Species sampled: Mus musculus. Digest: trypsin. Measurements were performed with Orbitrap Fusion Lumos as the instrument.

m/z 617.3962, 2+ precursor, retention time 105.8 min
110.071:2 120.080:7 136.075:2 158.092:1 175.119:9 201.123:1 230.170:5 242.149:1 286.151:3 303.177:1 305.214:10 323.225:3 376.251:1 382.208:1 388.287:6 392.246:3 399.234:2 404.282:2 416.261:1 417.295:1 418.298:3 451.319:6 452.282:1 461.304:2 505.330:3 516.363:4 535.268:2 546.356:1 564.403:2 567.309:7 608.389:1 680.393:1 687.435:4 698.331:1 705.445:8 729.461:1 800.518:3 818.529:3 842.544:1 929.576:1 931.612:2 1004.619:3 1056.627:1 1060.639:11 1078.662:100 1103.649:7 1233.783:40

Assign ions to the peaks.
{"y1-NH3": 158.092, "y1": 175.119, "y2-NH3": 286.151, "y2": 303.177, "cleaved tag": 305.214, "b1": 392.246, "y3-NH3": 399.234, "y3": 416.261, "b2": 505.330, "precursor-H2O^2+": 608.389, "b4-H2O": 687.435, "b4": 705.445, "y6": 729.461, "b5-H2O": 800.518, "b5": 818.529, "y7": 842.544, "b6": 931.612, "precursor": 1233.783}

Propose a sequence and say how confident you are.
- [TMTpro]-SLLSILQR [0.95]